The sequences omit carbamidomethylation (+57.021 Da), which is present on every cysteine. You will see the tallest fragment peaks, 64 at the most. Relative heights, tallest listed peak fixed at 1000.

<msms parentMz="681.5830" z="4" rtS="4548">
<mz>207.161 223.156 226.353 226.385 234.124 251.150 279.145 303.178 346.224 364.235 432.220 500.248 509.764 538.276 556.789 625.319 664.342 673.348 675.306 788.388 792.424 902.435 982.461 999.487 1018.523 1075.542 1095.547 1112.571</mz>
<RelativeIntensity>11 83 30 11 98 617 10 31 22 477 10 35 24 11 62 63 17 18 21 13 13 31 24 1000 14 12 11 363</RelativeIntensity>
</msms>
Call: AVFASFLWHEGIVHDAMACSSFLK
Est. probability: 60%
Ion assignments: none made

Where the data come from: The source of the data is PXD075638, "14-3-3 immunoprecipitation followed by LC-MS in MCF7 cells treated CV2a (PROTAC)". Sample origin: Homo sapiens. Pan-14-3-3 antibody immunoprecipitation from 1 mg lysate on protein A/G magnetic beads, on-bead trypsin digestion, C18 desalting; nanoLC C18 50 cm, 68 min gradient, Orbitrap Exploris 480, DDA HCD positive mode. Sample details: strain: MCF7; material: cells; extract: pan-14-3-3 immunoprecipitation. The enzyme used for digestion was trypsin. MS instrument: Orbitrap Exploris 480 | fragmentation: HCD.